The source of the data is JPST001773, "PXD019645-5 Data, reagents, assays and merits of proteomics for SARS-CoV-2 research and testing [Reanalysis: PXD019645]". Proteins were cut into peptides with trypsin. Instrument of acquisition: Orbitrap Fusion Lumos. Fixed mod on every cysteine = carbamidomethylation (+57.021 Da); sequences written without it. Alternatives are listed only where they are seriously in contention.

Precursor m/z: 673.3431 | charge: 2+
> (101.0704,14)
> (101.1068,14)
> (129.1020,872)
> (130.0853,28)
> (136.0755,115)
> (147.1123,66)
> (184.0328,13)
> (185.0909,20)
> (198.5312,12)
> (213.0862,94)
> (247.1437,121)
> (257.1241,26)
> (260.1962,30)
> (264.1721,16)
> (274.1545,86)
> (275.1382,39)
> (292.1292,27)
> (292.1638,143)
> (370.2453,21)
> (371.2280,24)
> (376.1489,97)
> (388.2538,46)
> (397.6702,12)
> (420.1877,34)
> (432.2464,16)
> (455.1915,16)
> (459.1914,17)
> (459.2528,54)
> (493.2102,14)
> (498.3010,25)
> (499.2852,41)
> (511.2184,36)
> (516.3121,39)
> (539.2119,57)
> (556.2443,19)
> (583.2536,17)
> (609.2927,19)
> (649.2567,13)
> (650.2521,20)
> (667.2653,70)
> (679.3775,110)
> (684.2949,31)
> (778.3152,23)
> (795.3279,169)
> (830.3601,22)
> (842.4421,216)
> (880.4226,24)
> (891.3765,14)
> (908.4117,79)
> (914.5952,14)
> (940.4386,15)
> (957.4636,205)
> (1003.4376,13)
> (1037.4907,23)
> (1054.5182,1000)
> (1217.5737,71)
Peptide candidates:
1. KYPDYYQQIK (prob. 99%)
PTMs: none | Monoisotopic mass: 1344.6714 Da | Cleavages seen: 9 of 9 | Measured neutral mass: 1344.672 Da | Stretches of unproven order: none
Fragment annotation:
- y1, 147.1123
- y2, 260.1962
- y3, 388.2538
- y4, 516.3121
- y5, 679.3775
- y6, 842.4421
- y7, 957.4636
- y8, 1054.5182
- y9, 1217.5737
- y9^2, 609.2927
- b2, 292.1638
- b6, 830.3601
- y1-18, 129.1020
- y1-17, 130.0853
- y3-18, 370.2453
- y3-17, 371.2280
- y4-18, 498.3010
- y4-17, 499.2852
- y8-17, 1037.4907
- b2-18, 274.1545
- b2-17, 275.1382
- a1, 101.1068
- a2, 264.1721
- internal PD-28, 185.0909
- internal PD, 213.0862
- internal QQ, 257.1241
- internal YQ, 292.1292
- internal YPD, 376.1489
- internal YQQ, 420.1877
- internal YYQ, 455.1915
- internal YPDY, 539.2119
- internal PDYYQ, 667.2653
- internal PDYYQQ, 795.3279
- imm Q, 101.0704
- imm Y, 136.0755